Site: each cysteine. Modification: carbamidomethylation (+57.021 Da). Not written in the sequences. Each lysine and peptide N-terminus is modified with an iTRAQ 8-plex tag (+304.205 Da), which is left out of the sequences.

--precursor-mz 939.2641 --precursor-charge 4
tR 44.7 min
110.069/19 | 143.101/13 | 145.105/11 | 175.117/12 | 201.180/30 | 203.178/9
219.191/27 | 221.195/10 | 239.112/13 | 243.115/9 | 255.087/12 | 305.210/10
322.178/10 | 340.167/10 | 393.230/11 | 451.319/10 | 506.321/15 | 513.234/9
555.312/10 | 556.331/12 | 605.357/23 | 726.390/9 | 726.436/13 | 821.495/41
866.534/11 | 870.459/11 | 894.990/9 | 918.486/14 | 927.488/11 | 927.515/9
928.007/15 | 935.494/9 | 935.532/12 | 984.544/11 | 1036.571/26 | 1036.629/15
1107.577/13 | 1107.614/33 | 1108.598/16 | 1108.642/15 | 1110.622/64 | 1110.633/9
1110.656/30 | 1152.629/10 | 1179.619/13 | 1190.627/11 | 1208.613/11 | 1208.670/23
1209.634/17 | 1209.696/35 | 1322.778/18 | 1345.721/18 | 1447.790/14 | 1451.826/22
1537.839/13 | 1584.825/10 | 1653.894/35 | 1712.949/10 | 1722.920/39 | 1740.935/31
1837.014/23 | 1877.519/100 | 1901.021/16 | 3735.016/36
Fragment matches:
* 175.117 = y1+ +R
* 393.230 = y3+ +AF
* 506.321 = y4+ +L
* 935.494 = y8+
* 1036.571 = y9+ +T
* 1107.577 = y10+ +A
* 1208.670 = y11+ +T
* 1345.721 = y12+ +H
* 1901.021 = y18+
* 1108.598 = y21++ +DSL
* 1110.622 = b4+
* 1209.696 = b5+ +V
* 605.357 = b5++
* 1322.778 = b6+ +I
* 1451.826 = b7+ +E
* 1653.894 = b9+ +SD
* 1740.935 = b10+ +S
* 927.515 = b11++ +L
* 918.486 = y8-NH3+
* 1190.627 = y11-H2O+
* 1584.825 = y15-H2O+
* 1722.920 = b10-H2O+
* 1837.014 = b11-NH3+
* 1877.519 = parent++
* 340.167 = internal THT
* 110.069 = immonium H
Call: KEEDVIESDSLIGQGVTHTATNPFALAFR, 0.99
Mods: only the fixed ones
Molecular formula: C152[13C]14H265N43[15N]2O53
Precursor mass error: +11.7 ppm
Cleavages seen: 16 of 28
Protein: Elongation factor Ts, mitochondrial (EFTS, A0A445D3C0)

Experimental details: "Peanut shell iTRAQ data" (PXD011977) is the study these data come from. Derived from Arachis hypogaea. Sample conditions: run type: fraction series; material: shell; extract: high-pH reversed-phase peptide fraction; itraq channels: mixed treatment conditions. The protease here was trypsin. The measurements were made on TripleTOF 5600.